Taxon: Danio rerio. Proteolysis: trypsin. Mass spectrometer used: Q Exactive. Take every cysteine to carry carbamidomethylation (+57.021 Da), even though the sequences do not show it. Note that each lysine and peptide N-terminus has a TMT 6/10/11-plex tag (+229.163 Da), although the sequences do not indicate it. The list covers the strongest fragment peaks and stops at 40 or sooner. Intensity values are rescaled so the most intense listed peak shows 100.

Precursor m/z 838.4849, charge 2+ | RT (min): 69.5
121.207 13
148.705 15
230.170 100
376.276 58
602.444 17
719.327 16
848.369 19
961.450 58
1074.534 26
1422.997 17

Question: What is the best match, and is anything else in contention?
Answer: VCDDELILIK
Confidence: 99%

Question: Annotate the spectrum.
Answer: 376.276 y(1); 602.444 y(3); 719.327 b(4); 848.369 b(5); 961.450 b(6); 1074.534 b(7); 230.170 whole tag

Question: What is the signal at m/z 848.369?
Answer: m/z 848.369 is identified as b(5), representing the first 5 residues (VCDDE), charge 1+.

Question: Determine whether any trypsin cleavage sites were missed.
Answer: Zero missed sites.

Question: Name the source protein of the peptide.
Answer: T-complex protein 1 subunit alpha (tcp1, Q9W792), residues 357 to 366.

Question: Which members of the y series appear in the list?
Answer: y1 and y3.